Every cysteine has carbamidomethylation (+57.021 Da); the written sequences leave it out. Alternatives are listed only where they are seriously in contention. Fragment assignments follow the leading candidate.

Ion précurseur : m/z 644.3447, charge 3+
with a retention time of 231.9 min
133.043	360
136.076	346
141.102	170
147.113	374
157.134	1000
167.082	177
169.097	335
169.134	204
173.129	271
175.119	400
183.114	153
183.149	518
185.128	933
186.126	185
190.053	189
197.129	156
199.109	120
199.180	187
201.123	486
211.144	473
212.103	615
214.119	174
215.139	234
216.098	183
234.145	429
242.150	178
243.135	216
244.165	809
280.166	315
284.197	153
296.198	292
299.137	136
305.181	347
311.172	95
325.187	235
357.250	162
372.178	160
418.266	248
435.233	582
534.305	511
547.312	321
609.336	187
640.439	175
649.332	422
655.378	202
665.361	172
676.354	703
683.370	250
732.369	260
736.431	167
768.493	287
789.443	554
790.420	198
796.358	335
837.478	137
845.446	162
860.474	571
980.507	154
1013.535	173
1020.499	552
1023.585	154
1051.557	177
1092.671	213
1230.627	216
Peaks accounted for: 133.043: imm C(cam), 147.113: y1, 157.134: a2, 185.128: b2, 201.123: y4-17^2+, 234.145: y2, 305.181: y3, 372.178: int. LEE, 418.266: y4, 547.312: y5, 676.354: y6, 683.370: b7-18, 789.443: y7, 860.474: y8, 1020.499: y9, 1230.627: y11
Candidate sequences:
- ALLSQTSPLCALEELASK - secure, 99%
Modifications: only the fixed ones; Molecular formula: C83H143N21O29S; Intensity explained: 38%; Bonds covered: 11 of 17; From protein: Transcription factor LBX1 (LBX1, P52954); Order not shown by the fragments: A1-L2, L3-S7, P8-L9
Probable co-eluting peptide: FPSLPILSPALM[Oxidation]DVPYR/3 at m/z 644.68, with 175.119: y1, 435.233: y3, 534.305: y4, 649.332: y5, 655.378: b6, 1023.585: b10

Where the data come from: Organism: Homo sapiens. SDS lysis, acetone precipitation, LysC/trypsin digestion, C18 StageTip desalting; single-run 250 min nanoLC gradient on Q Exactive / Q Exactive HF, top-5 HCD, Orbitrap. Recorded for this sample: material: cell line; strain: JHOS4. enzyme=trypsin. Precursor fragmentation: HCD.